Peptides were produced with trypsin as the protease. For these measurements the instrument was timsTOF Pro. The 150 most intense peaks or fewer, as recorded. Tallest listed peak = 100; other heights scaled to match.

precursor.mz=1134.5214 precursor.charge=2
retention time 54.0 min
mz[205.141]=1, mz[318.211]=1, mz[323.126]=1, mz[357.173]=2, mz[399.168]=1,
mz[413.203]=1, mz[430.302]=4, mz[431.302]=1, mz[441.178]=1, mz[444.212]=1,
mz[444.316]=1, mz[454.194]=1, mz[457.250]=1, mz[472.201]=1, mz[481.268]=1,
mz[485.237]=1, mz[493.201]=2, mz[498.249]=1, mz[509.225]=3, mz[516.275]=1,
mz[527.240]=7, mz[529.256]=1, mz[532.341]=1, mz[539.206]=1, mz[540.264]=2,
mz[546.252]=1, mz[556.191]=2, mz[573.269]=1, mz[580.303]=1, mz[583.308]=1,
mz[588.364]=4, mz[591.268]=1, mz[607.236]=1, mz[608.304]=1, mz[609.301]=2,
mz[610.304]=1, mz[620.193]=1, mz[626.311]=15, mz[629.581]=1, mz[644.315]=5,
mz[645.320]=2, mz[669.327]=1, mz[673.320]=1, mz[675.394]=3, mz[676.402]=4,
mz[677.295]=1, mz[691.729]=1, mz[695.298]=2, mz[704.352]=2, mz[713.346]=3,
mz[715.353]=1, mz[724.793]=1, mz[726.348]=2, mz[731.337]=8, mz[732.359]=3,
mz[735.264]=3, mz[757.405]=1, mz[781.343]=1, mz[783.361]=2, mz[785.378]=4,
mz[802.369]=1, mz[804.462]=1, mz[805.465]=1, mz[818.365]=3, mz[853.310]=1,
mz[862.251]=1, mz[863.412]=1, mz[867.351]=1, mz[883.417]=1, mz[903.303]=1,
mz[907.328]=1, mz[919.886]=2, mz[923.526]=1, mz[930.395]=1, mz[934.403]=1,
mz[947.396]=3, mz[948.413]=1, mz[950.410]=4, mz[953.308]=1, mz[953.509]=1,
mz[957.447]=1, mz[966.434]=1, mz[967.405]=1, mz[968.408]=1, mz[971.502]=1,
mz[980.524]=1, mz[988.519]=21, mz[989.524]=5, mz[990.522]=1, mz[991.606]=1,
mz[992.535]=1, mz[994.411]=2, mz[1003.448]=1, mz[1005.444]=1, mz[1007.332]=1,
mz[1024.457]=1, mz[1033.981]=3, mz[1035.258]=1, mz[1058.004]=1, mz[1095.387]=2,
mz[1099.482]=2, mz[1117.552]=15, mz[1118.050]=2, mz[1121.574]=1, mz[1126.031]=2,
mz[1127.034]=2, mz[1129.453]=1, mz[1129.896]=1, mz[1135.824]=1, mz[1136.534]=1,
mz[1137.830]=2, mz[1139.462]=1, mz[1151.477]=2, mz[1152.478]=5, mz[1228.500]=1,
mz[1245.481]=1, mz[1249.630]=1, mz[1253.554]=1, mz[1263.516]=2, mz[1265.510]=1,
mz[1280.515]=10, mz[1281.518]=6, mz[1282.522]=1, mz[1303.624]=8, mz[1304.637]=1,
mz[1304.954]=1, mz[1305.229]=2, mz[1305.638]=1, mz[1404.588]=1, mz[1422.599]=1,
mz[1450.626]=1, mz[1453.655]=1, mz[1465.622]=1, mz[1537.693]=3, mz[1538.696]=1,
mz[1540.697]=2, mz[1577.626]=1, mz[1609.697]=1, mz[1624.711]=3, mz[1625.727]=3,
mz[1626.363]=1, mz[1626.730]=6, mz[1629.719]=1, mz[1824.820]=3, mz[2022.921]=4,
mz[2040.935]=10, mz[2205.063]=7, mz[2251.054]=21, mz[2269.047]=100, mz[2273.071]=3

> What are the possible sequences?
#1 DLQSTVSSM[Oxidation]GEEPSESGTLIGK, very strong, 99%

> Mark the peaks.
357.173	b3
430.302	y4
431.302	y4 isotope
444.212	b4
527.240	b5-H2O
588.364	y6
626.311	b6-H2O
644.315	b6
645.320	b6 isotope
675.394	y7
713.346	b7-H2O
731.337	b7
818.365	b8
947.396	b9-H2O
971.502	y10-NH3
988.519	y10
989.524	y10 isotope
990.522	y10 2nd isotope
1117.552	y11
1151.477	b11
1263.516	b12-NH3
1280.515	b12
1281.518	b12 isotope
1282.522	b12 2nd isotope
1303.624	y13
1304.637	y13 isotope
1305.638	y13 2nd isotope
1537.693	y15
1538.696	y15 isotope
1624.711	y16
1625.727	y16 isotope
1824.820	y18
2022.921	y20-NH3

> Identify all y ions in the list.
y4, y6, y7, y10, y11, y13, y15, y16 and y18.

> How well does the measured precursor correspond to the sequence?
Theoretical m/z 1134.5310; mass error -8.5 ppm.